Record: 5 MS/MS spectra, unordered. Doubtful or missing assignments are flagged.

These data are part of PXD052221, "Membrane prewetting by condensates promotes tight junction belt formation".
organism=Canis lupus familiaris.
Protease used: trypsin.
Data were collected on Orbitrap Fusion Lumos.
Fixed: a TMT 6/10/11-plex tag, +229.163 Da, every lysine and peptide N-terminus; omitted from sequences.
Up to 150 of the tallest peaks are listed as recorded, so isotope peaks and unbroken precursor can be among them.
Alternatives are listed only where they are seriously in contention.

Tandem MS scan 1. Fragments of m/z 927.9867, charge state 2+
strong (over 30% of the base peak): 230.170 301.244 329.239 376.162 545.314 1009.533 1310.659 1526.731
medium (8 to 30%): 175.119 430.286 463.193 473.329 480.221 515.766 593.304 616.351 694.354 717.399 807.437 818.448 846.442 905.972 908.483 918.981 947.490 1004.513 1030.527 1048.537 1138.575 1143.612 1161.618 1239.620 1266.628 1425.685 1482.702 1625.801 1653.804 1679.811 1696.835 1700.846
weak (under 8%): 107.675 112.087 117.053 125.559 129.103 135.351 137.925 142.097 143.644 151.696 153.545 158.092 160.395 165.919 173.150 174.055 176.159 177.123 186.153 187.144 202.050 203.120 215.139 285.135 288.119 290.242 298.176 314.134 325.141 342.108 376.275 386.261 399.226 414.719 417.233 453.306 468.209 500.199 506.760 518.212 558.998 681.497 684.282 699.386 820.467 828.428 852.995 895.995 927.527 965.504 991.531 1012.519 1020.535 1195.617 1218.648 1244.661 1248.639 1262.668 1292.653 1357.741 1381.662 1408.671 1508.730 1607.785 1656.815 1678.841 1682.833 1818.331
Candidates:
* VTDATETTITISW(diox)R | strong
Monoisotopic mass: 1853.9574 Da
Peak annotations: imm(R-NH3) = 112.087 | y1-NH3+ = 158.092 | y1+ = 175.119 | int TI-CO = 187.144 | int TI = 215.139 | cleaved tag = 230.170 | int TDA = 288.119 | a1+ = 301.244 | b1+ = 329.239 | y2-NH3+ = 376.162 | int TTIT = 417.233 | b2+ = 430.286 | y3-NH3+ = 463.193 | y3+ = 480.221 | b3+ = 545.314 | y4+ = 593.304 | b4+ = 616.351 | y5+ = 694.354 | b5-H2O+ = 699.386 | b5+ = 717.399 | y6+ = 807.437 | a6+ = 818.448 | b6-H2O+ = 828.428 | b6+ = 846.442 | y7+ = 908.483 | parent-H2O++ = 918.981 | b7+ = 947.490 | y8+ = 1009.533 | a8+ = 1020.535 | b8-H2O+ = 1030.527 | b8+ = 1048.537 | y9+ = 1138.575 | b9-H2O+ = 1143.612 | b9+ = 1161.618 | y10+ = 1239.620 | b10-H2O+ = 1244.661 | b10+ = 1262.668 | y11-H2O+ = 1292.653 | y11+ = 1310.659 | b11-H2O+ = 1357.741 | y12-NH3+ = 1408.671 | y12+ = 1425.685 | y13-H2O+ = 1508.730 | y13+ = 1526.731

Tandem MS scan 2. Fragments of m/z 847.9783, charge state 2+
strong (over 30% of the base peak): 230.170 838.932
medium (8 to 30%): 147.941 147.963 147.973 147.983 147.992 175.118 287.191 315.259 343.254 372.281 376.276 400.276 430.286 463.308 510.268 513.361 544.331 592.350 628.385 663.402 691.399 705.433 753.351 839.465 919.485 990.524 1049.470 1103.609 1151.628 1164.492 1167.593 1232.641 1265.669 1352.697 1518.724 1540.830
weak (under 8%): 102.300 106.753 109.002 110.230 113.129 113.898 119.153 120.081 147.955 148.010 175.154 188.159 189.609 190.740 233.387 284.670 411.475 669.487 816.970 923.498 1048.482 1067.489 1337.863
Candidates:
* ISNFNNALESK | very strong
Monoisotopic mass: 1693.9405 Da
Peak annotations: imm(F) = 120.081 | cleaved tag = 230.170 | a1+ = 315.259 | b1+ = 343.254 | y1+ = 376.276 | b2+ = 430.286 | y2+ = 463.308 | b3+ = 544.331 | y3+ = 592.350 | a4+ = 663.402 | b4+ = 691.399 | y4+ = 705.433 | parent-NH3++ = 839.465 | b6+ = 919.485 | b7+ = 990.524 | b8+ = 1103.609 | y8+ = 1151.628 | b9+ = 1232.641 | y9+ = 1265.669 | y10+ = 1352.697

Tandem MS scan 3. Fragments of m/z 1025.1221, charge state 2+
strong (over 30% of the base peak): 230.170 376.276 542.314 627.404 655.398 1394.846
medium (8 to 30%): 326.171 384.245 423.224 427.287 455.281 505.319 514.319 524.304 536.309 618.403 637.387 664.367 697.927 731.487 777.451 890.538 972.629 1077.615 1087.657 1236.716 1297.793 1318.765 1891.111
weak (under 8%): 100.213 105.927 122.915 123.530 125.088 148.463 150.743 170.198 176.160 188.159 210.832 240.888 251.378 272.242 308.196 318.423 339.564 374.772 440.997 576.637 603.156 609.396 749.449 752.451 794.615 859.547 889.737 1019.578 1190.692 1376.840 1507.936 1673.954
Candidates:
* PGASLPPLDLQLLEK | very strong
Monoisotopic mass: 2048.2287 Da
Peak annotations: cleaved tag = 230.170 | int LPP = 308.196 | int PLD = 326.171 | y1+ = 376.276 | b2+ = 384.245 | int PPLD = 423.224 | a3+ = 427.287 | b3+ = 455.281 | y2+ = 505.319 | a4+ = 514.319 | b4-H2O+ = 524.304 | int PPLDL = 536.309 | b4+ = 542.314 | y3+ = 618.403 | a5+ = 627.404 | b5-H2O+ = 637.387 | b5+ = 655.398 | int PPLDLQ = 664.367 | y10++ = 697.927 | y4+ = 731.487 | b6+ = 752.451 | y5+ = 859.547 | y6+ = 972.629 | b9+ = 1077.615 | y7+ = 1087.657 | b10+ = 1190.692 | y9+ = 1297.793 | b11+ = 1318.765 | y10-H2O+ = 1376.840 | y10+ = 1394.846 | y11+ = 1507.936 | b14+ = 1673.954

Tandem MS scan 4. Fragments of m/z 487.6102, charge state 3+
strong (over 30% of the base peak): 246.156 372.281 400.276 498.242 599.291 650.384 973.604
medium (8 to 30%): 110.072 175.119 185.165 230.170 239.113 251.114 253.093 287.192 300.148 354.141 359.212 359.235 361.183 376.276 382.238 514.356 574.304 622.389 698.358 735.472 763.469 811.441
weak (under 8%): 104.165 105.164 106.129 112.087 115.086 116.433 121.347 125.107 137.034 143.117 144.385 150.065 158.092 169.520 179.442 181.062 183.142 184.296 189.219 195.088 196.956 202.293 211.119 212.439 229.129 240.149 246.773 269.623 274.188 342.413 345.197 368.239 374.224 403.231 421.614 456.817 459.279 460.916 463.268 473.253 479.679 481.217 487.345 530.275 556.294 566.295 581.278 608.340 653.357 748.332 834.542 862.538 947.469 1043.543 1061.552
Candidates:
* GIPH(ox)LVTHDAR | weak
* GIP(ox)HLVTHDAR | very weak
Same sequence; the site is what is uncertain.
Peak annotations for the leading candidate: imm(H) = 110.072 | imm(R-NH3) = 112.087 | y1-NH3+ = 158.092 | y1+ = 175.119 | int TH-CO = 211.119 | y2-NH3+ = 229.129 | cleaved tag = 230.170 | int TH = 239.113 | y2+ = 246.156 | int PH(ox) = 251.114 | int HD = 253.093 | b1+ = 287.192 | y5++ = 300.148 | int THD = 354.141 | y3+ = 361.183 | a2+ = 372.281 | b5++ = 382.238 | b2+ = 400.276 | int PH(ox)LV = 463.268 | y4-NH3+ = 481.217 | y4+ = 498.242 | y5-H2O+ = 581.278 | y5+ = 599.291 | b9++ = 608.340 | a4+ = 622.389 | b4+ = 650.384 | y6+ = 698.358 | a5+ = 735.472 | b5+ = 763.469 | y7+ = 811.441 | a6+ = 834.542 | b6+ = 862.538 | y8-NH3+ = 947.469 | y9-H2O+ = 1043.543 | y9+ = 1061.552

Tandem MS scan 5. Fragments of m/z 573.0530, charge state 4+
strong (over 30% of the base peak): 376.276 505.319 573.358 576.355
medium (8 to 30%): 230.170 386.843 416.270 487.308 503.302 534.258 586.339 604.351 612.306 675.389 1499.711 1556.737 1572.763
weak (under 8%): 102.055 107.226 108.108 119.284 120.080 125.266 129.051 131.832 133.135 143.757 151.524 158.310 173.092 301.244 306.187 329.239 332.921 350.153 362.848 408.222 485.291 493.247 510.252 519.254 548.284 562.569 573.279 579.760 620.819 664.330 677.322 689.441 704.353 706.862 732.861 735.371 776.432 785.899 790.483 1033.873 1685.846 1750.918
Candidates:
* VSSTATTQDVIETLAEK and a calcium ion in place of two protons (+37.947 Da), position not fixed by the fragments | strong
Peak annotations: imm(E) = 102.055 | int TA = 173.092 | cleaved tag = 230.170 | a1+ = 301.244 | b1+ = 329.239 | y1+ = 376.276 | b2+ = 416.270 | b3-H2O+ = 485.291 | y2-H2O+ = 487.308 | b3+ = 503.302 | y2+ = 505.319 | y3+ = 576.355 | b4-H2O+ = 586.339 | b4+ = 604.351 | b5+ = 675.389 | y4+ = 689.441 | y10++ = 706.862 | b6+ = 776.432 | y5+ = 790.483 | b12+ = 1499.711 | y13+ = 1685.846